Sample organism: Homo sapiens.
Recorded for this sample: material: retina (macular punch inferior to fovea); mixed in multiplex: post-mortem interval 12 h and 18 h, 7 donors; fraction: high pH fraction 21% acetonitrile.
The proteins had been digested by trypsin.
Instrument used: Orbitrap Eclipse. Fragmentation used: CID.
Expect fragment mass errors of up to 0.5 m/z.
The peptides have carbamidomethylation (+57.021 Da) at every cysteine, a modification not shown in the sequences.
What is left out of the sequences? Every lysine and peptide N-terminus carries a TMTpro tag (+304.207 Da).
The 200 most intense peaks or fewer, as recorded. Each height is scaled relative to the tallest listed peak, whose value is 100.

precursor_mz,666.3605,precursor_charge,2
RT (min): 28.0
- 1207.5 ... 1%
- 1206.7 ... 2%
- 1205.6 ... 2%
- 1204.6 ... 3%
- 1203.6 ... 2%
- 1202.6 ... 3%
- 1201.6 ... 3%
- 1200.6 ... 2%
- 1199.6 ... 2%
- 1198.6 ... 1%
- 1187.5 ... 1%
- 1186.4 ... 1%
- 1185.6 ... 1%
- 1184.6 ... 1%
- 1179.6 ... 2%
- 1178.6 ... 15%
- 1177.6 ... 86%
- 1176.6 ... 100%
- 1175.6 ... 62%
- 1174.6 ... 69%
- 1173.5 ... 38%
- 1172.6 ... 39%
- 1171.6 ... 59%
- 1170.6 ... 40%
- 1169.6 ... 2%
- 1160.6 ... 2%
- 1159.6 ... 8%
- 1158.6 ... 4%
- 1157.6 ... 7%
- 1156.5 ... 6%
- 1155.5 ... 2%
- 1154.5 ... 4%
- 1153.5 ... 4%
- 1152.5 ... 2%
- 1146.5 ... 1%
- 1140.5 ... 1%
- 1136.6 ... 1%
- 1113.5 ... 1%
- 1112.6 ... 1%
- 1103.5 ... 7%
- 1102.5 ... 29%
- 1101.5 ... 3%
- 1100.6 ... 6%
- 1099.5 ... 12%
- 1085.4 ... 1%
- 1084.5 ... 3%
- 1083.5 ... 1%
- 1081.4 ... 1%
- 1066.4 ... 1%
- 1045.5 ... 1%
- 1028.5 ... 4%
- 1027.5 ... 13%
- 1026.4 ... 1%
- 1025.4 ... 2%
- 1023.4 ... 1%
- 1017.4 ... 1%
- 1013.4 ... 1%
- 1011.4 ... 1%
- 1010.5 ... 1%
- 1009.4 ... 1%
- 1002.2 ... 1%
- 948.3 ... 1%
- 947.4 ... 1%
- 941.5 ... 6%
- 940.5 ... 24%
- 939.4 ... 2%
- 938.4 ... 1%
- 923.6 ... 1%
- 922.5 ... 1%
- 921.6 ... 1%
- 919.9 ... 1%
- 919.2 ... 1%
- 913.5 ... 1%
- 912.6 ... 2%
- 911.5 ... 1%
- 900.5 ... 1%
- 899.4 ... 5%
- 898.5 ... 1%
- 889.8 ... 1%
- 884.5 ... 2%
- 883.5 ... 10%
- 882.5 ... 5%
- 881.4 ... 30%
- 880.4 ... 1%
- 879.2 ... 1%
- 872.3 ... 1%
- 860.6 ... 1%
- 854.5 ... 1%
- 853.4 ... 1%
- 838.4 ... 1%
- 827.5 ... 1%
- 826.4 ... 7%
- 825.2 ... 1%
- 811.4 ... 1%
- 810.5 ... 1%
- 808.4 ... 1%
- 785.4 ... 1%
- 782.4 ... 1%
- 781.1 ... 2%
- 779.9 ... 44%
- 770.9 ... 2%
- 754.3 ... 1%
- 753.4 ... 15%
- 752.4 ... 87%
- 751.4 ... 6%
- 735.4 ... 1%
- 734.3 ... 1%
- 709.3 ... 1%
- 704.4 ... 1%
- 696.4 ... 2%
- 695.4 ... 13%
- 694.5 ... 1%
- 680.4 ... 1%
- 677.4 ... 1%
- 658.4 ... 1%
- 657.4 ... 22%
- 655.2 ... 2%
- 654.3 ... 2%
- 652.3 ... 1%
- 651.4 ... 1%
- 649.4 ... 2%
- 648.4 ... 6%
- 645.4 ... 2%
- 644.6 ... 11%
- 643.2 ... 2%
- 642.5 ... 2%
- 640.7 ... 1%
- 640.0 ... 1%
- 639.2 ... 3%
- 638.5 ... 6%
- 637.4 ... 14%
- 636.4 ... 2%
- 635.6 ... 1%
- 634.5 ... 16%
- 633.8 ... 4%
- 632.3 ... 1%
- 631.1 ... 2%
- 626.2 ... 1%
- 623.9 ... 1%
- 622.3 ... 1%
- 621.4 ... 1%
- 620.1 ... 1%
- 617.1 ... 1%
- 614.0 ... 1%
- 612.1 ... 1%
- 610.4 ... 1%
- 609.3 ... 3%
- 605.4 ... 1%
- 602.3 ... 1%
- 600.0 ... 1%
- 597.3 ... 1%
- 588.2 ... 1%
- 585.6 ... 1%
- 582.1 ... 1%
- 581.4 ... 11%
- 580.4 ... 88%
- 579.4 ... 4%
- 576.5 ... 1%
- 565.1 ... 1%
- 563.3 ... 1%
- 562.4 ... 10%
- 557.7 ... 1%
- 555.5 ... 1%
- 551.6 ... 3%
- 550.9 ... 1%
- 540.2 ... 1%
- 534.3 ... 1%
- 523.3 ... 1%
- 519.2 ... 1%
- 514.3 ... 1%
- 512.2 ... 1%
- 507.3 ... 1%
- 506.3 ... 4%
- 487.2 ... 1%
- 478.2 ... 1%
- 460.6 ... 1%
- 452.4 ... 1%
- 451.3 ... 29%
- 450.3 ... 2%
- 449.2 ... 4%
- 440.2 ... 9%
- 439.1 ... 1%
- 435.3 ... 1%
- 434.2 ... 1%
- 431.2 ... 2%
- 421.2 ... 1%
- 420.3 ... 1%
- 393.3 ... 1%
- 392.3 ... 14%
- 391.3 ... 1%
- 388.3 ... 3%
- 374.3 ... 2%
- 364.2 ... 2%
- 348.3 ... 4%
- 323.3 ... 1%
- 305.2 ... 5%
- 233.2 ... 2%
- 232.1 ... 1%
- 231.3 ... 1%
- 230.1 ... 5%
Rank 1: SGGMDEK
Reliability: 99%
Other candidates: none
Mods: only the fixed ones; Chemical formula: C43[13C]14H96N10[15N]4O19S; Share of listed intensity explained: 32%; Protein match: Leukocyte surface antigen CD47 (CD47, Q08722); Organism: Homo sapiens; Residues the ladder does not order: none
Assigned peaks: 364.2 a1 | 392.3 b1 | 393.3 b1 isotope | 449.2 b2 | 450.3 b2 isotope | 451.3 y1 | 452.4 y1 isotope | 506.3 b3 | 507.3 b3 isotope | 562.4 y2-H2O | 563.3 y2-H2O isotope | 580.4 y2 | 581.4 y2 isotope | 609.3 a4 | 637.4 b4 | 638.5 b4 isotope | 657.4 parent-H2O++ | 695.4 y3 | 696.4 y3 isotope | 752.4 b5 | 753.4 b5 isotope | 826.4 y4 | 827.5 y4 isotope | 881.4 b6 | 882.5 b6 isotope | 883.5 y5 | 884.5 y5 isotope | 940.5 y6 | 941.5 y6 isotope